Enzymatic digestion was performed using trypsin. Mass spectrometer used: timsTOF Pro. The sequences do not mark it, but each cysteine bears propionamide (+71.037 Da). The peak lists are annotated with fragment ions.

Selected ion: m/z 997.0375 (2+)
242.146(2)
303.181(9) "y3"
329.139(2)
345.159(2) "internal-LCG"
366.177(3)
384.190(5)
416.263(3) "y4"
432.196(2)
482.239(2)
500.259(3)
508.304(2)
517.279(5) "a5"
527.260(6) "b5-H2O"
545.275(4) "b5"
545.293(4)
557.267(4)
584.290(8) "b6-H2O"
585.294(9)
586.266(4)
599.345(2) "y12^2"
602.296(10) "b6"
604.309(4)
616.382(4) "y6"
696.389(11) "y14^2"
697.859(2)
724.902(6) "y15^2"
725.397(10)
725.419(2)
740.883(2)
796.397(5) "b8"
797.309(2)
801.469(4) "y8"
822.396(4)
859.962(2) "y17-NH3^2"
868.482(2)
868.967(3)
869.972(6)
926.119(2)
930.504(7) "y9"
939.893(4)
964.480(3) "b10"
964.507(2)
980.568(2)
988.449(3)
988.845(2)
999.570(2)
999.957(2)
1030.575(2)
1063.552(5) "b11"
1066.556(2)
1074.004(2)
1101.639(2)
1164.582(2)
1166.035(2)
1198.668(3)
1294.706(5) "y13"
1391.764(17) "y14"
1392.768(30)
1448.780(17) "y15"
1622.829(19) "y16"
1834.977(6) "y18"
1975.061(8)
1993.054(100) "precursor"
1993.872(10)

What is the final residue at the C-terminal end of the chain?
That is arginine (R).

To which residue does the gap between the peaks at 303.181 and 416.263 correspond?
The spacing of 113.082 matches leucine or isoleucine (L/I), whose residue mass is 113.084.

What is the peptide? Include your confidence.
GTVLCGPPPAVENASLIGAR 99%

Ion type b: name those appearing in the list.
b5, b6, b8, b10 and b11.

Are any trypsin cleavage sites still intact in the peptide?
Count: 0.